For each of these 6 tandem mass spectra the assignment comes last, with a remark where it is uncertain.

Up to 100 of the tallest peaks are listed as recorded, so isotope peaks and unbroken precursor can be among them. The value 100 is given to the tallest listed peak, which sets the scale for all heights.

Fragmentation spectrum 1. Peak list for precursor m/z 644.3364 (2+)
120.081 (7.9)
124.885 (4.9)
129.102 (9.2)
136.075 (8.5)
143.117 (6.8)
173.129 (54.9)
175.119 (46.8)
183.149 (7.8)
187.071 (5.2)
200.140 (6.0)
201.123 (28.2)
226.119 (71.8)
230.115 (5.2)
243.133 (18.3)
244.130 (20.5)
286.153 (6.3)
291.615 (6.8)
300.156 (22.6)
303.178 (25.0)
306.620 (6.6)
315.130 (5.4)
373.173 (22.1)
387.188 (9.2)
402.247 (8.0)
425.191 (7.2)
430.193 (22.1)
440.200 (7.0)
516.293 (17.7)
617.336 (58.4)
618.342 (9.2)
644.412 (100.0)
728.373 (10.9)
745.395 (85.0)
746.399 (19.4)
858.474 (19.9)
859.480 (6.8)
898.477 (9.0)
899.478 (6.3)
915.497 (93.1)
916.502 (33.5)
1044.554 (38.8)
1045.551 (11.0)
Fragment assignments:
mz,ion
175.119,y1
303.178,y2
402.247,y3
516.293,y4
617.336,y5
745.395,y6
858.474,y7
915.497,y8
1044.554,y9
244.130,b2
373.173,b3
430.193,b4
286.153,y2-17
728.373,y6-17
898.477,y8-17
226.119,b2-18
187.071,int EG
230.115,int QT
243.133,int LE
300.156,int LEG
618.342,y5+i
746.399,y6+i
859.480,y7+i
899.478,y8-17+i
916.502,y8+i
1045.551,y9+i
Sequences that fit:
1. [Carbamyl]-SLEGLQTNVQR (90%)
Backbone bonds with an ion: 9 of 10; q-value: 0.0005

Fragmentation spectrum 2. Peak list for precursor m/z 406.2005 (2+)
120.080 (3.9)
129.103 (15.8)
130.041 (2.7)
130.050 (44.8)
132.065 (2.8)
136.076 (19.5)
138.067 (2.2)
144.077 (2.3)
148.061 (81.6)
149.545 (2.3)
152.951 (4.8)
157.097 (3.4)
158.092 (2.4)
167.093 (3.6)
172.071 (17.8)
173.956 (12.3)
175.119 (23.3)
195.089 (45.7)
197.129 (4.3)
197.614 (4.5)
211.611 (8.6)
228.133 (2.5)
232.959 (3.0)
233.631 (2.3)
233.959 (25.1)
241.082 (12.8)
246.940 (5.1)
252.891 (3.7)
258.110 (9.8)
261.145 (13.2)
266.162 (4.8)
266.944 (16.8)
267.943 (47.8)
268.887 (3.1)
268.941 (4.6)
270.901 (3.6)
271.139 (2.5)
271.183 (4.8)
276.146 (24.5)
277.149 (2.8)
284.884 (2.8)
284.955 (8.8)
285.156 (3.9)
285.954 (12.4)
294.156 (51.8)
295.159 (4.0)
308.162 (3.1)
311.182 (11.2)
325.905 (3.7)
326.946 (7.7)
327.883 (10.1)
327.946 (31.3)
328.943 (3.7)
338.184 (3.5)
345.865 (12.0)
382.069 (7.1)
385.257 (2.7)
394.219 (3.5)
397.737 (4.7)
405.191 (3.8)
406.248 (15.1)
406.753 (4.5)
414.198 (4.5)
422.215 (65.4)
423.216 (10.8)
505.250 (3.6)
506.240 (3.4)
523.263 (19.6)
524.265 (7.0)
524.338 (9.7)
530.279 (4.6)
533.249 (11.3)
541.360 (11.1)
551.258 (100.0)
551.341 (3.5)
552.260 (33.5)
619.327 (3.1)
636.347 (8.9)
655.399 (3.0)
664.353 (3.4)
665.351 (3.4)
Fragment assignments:
mz,ion
148.061,y1
261.145,y2
195.089,b2
294.156,b3
422.215,b4
211.611,b4(2+)
551.258,b5
130.050,y1-18
276.146,b3-18
533.249,b5-18
167.093,a2
266.162,a3
394.219,a4
523.263,a5
129.103,int GV-28
157.097,int GV
228.133,int VQ
258.110,int QE
285.156,int GVQ
414.198,int GVQE
277.149,b3-18+i
295.159,b3+i
423.216,b4+i
524.265,a5+i
552.260,b5+i
Sequences that fit:
1. HGVQELE (90%)
Backbone bonds with an ion: 5 of 6; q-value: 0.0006

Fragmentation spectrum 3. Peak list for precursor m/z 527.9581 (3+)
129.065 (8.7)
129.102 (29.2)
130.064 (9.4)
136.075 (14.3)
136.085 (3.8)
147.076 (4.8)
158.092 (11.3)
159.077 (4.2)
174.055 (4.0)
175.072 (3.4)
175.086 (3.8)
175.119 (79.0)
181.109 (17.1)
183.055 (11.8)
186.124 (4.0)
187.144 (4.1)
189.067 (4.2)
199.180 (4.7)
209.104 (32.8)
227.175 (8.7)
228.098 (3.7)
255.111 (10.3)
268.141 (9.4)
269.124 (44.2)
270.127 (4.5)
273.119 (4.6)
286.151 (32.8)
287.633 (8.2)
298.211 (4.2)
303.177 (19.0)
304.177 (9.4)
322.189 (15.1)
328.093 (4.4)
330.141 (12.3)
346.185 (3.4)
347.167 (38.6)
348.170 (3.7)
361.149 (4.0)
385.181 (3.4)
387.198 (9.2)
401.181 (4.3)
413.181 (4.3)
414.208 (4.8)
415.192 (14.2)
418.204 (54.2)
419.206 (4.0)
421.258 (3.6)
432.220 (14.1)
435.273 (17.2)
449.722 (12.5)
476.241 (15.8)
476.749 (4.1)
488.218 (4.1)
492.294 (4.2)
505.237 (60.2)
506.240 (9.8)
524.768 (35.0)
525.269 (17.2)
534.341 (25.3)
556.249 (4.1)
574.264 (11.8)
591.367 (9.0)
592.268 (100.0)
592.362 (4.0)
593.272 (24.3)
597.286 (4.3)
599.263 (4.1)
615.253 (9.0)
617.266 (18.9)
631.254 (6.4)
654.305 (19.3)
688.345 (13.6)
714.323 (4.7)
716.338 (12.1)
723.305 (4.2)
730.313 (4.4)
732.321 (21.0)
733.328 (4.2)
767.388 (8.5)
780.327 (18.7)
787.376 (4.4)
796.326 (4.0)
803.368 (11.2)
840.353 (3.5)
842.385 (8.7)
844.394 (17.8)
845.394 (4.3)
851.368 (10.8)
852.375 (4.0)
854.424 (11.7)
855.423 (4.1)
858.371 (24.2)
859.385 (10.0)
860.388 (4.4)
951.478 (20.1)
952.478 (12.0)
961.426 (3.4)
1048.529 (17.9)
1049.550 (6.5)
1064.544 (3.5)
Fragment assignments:
mz,ion
175.119,y1
346.185,y3
597.286,y5
654.305,y6
767.388,y7
854.424,y8
951.478,y9
476.241,y9(2+)
1048.529,y10
524.768,y10(2+)
209.104,b2
322.189,b3
435.273,b4
534.341,b5
158.092,y1-17
181.109,a2
298.211,int ALI
525.269,y10(2+)+i
855.423,y8+i
952.478,y9+i
Sequences that fit:
1. HALIVPPSLGGH[Carbamidomethyl]GNR (75%)

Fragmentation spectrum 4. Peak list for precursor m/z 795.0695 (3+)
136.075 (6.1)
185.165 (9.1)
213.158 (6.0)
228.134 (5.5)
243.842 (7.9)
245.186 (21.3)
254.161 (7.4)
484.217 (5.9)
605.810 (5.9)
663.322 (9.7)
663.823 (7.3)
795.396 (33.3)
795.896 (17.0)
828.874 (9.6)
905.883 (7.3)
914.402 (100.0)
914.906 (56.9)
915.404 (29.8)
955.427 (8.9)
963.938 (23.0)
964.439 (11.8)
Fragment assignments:
mz,ion
245.186,y2
254.161,b2
484.217,b4
605.810,b10(2+)
663.322,b11(2+)
914.402,b17(2+)
963.938,b18(2+)
905.883,b17-17(2+)
955.427,b18-17(2+)
185.165,int VL-28
213.158,int VL
663.823,b11(2+)+i
914.906,b17(2+)+i
915.404,b17(2+)+2i
964.439,b18(2+)+i
Sequences that fit:
1. RPDDLKENEIDSAGDGDVLVIL (90%)
Backbone bonds with an ion: 7 of 21; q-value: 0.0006

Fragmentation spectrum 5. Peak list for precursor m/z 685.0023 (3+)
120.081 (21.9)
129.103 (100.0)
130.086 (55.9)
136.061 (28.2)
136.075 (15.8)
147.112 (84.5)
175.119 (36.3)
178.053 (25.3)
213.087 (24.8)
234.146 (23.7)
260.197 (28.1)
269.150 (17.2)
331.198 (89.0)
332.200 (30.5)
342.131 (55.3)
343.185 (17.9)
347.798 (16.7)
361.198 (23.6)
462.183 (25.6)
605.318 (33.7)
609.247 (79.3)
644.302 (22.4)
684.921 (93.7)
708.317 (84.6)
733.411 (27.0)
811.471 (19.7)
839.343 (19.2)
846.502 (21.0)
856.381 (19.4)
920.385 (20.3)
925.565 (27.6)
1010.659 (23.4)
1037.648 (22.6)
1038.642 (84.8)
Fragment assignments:
mz,ion
147.112,y1
260.197,y2
605.318,y5
733.411,y6
846.502,y7
462.183,b3
609.247,b4
708.317,b5
920.385,b7
129.103,y1-18
130.086,y1-17
213.087,int PD
342.131,int PDE
120.081,immonium F
Sequences that fit:
1. [Carbamyl]-RM[Oxidation]DFVPDESAIKTDEIK (85%)
Backbone bonds with an ion: 9 of 16; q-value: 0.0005

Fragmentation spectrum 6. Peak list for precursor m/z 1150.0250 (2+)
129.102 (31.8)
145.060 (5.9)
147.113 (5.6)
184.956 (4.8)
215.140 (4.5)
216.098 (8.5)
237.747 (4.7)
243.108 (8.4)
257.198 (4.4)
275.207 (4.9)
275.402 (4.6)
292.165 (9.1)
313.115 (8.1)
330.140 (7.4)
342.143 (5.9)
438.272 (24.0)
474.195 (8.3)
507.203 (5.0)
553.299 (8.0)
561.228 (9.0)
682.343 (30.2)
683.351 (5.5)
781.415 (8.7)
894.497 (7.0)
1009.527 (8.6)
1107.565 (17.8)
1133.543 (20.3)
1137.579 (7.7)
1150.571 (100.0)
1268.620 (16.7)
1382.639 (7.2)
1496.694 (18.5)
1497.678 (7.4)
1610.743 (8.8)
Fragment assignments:
mz,ion
147.113,y1
275.207,y2
438.272,y3
553.299,y4
682.343,y5
781.415,y6
894.497,y7
1009.527,y8
1137.579,y9
1268.620,y10
1496.694,y12
145.060,b1
474.195,b4
561.228,b5
129.102,y1-18
257.198,y2-18
342.143,b3-18
216.098,int SQ
243.108,int QN
292.165,int YK
330.140,int SQN
683.351,y5+i
Sequences that fit:
1. [Carbamyl]-TSQNSELNNMQDLVEDYKK (85%)
Backbone bonds with an ion: 14 of 18; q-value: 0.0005

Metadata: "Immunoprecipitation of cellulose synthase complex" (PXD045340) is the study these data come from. Organism: Arabidopsis thaliana. The sample: material: seedlings; genotype: expressing LTi6b-GFP; treatment: control bait LTi6b-GFP; time: 10 days old; extract: GFP-Trap immunoprecipitation, on-bead trypsin digest. Enzyme used for proteolysis: trypsin. The fragmentation method was HCD, and the measurements were made on Q Exactive.